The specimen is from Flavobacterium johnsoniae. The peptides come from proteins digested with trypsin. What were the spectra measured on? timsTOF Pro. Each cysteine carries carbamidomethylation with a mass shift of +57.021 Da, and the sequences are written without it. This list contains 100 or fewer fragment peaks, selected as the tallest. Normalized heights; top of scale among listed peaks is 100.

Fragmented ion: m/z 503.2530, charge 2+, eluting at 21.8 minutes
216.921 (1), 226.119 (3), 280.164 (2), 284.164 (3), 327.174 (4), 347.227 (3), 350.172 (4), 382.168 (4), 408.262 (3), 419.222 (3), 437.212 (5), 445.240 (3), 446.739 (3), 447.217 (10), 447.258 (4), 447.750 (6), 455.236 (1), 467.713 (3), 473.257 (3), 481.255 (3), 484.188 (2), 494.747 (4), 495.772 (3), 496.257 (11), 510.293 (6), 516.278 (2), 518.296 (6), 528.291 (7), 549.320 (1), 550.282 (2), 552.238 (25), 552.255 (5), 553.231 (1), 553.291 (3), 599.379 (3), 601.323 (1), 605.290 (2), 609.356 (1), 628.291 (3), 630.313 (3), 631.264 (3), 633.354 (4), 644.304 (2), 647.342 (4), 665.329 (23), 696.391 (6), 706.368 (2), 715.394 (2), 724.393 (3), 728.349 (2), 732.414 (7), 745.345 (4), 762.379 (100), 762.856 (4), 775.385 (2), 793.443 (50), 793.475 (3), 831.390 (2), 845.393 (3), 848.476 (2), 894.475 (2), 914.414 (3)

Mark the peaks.
- 437.21: y3
- 552.24: y4
- 665.33: y5
- 762.38: y6
- 831.39: b7
- 745.35: y6-NH3
- 226.12: b2-H2O
- 350.17: b6-NH3++
- 494.75: precursor-NH3++

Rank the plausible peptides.
DKPIDFDR
Certainty: confident, 99%
Other candidates: nothing close

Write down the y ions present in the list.
y3, y4, y5 and y6.

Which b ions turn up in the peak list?
b7.